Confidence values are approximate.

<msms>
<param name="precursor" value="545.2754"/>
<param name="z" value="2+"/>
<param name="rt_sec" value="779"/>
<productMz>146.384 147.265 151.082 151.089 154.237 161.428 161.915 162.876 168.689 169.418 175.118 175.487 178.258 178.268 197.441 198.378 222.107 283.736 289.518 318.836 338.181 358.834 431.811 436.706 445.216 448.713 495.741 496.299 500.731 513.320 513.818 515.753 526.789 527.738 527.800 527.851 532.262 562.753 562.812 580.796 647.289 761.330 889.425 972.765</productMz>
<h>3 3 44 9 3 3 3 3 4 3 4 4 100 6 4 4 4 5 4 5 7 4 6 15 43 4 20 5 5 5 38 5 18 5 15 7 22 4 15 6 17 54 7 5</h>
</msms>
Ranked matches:
1. VTKNDGHYR [0.99]
PTMs: none | Elemental formula: C46H72N16O15 | Theoretical neutral mass: 1088.5363 Da | Intensity explained: 35% | Bond coverage: 7 of 8 | Protein match: Transgelin (TAGLN, Q01995) | Taxon: Homo sapiens | Order not fixed by the main ion series: G6-H7
Annotated peaks:
761.330,y6
445.216,y7++
532.262,y4
495.741,y8++
647.289,y5
436.706,y7-NH3++
889.425,y7
338.181,y2
175.118,y1

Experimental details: The analysed material came from Homo sapiens. Conditions of this sample: material: brain tumor tissue; clinical group: medulloblastoma; extract: HLA class I immunoprecipitation (W6/32). Digestion protocol: none (no protease). Measured on Orbitrap Fusion Lumos (CID).